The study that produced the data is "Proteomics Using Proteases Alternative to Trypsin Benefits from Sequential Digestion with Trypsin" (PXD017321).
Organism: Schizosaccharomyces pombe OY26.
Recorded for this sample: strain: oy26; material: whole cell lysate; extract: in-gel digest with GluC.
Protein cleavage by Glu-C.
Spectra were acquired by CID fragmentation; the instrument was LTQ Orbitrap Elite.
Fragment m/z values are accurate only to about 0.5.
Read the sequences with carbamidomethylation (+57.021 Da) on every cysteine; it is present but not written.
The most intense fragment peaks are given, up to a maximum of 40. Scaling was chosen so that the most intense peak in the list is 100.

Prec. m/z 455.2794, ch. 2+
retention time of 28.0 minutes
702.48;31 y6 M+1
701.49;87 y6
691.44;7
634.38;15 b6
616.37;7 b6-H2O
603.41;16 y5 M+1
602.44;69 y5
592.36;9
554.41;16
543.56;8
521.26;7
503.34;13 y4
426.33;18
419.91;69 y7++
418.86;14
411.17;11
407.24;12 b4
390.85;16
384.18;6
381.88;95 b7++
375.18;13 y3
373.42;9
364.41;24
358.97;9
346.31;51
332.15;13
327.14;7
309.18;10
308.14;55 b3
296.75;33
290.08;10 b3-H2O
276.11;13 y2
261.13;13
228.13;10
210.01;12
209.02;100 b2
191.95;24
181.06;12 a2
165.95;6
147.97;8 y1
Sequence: AHVVKVKE, probability 99%
Elemental formula: C41H72N12O11 | Theoretical neutral mass: 908.5444 Da | Precursor mass error: -0.1 ppm | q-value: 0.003 | Taxon: Schizosaccharomyces pombe | Peptide ends: one end was not made by the enzyme | Residues whose order the peaks leave open: none